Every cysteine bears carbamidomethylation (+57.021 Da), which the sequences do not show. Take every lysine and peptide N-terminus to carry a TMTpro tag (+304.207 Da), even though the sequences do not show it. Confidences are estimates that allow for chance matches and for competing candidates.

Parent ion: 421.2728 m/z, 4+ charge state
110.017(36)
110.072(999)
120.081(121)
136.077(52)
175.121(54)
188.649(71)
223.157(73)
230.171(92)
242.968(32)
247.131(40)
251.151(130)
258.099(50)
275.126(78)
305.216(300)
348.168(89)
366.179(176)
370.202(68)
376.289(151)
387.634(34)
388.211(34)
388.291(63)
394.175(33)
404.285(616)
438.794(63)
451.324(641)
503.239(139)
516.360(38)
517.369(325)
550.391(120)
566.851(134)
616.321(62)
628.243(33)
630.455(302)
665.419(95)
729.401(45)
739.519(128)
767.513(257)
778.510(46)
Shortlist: {"VLLHHLDVK": "confident"}
Elemental formula: C66[13C]14H134N16[15N]4O18 | Monoisotopic mass: 1681.0536 Da | Precursor mass error: +5.0 ppm | Bonds covered: 8 of 8 | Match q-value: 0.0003 | Protein match: Neural cell adhesion molecule L1 (L1cam, P11627) | Position in protein: 1097-1105 | Taxon: Mus musculus | Observed mass: 1681.062 Da
Labelled peaks: 451.324 y1; 550.391 y2; 665.419 y3; 778.510 y4; 404.285 b1; 517.369 b2; 630.455 b3; 767.513 b4; 566.851 b7^2; 376.289 a1; 739.519 a4; 223.157 internal LH-28; 247.131 internal HH-28; 251.151 internal LH; 275.126 internal HH; 366.179 internal HLD; 388.211 internal LHH; 503.239 internal HHLD; 110.072 Imm-H; 305.216 whole tag

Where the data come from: The origin of the sample is Mus musculus. Experimental condition: material: medial prefrontal cortex. Proteins were cut into peptides with trypsin. Run on Orbitrap Fusion Lumos.